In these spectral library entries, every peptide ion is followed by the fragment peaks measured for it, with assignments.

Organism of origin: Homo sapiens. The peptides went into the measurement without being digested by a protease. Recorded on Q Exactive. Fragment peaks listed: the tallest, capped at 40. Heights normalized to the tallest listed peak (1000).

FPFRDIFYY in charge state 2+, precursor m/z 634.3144
-----
{923.48, 1000} "b7"
{136.08, 634} "Y immonium"
{895.48, 528} "a7"
{776.41, 494} "b6"
{1058.54, 375} "a8"
{1086.54, 296} "b8"
{120.08, 282}
{748.42, 253} "a6"
{182.08, 233} "y1"
{1023.49, 214} "y7"
{345.14, 188} "y2"
{1120.54, 145} "y8"
{939.48, 119}
{165.05, 116}
{663.33, 101} "b5"
{911.48, 81}
{283.14, 73} "FY-CO internal"
{133.09, 68}
{879.48, 39}
{775.42, 37}
{629.34, 34} "PFRDI internal"
{616.30, 30}
{217.13, 29} "a2"
{388.71, 28} "b6^2"
{495.08, 28}
{679.35, 27}
{245.13, 27} "b2"
{312.16, 27}
{624.89, 26}
{536.27, 24}
{380.18, 23}
{824.35, 21}
{399.18, 21}
{894.46, 21}
{616.89, 20}
{311.14, 19} "FY internal"
{129.10, 19}
{166.09, 18}
{174.06, 18}
{329.15, 18}
-----
Match confidence: firm

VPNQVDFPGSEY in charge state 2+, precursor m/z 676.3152
-----
{800.39, 1000} "b7"
{182.08, 733} "y1"
{653.33, 679} "b6"
{293.11, 625} "y2-H2O"
{136.08, 621} "Y immonium"
{552.23, 583} "y5"
{439.23, 551} "b4"
{701.32, 409} "PNQVDF internal"
{1023.50, 408} "b10-H2O"
{340.16, 396} "PNQ internal"
{554.26, 364} "PNQVD internal"
{120.08, 357} "F immonium"
{816.47, 333}
{165.05, 318}
{929.55, 299}
{371.16, 297} "PGSE internal"
{129.10, 296}
{224.10, 276} "PGS-H2O internal"
{538.30, 258} "b5"
{772.40, 245} "a7"
{207.11, 236}
{703.39, 230}
{954.47, 225} "b9"
{495.43, 223}
{247.11, 221}
{783.37, 178} "b7-NH3"
{217.08, 173} "SE internal"
{199.07, 157} "SE-H2O internal"
{242.11, 143} "PGS internal"
{353.15, 135}
{155.08, 127} "PG internal"
{534.22, 127} "y5-H2O"
{212.10, 117} "PN internal"
{177.03, 113}
{613.34, 112}
{590.30, 112}
{394.74, 112}
{292.13, 106}
{226.12, 99}
{152.06, 91}
-----
Match confidence: firm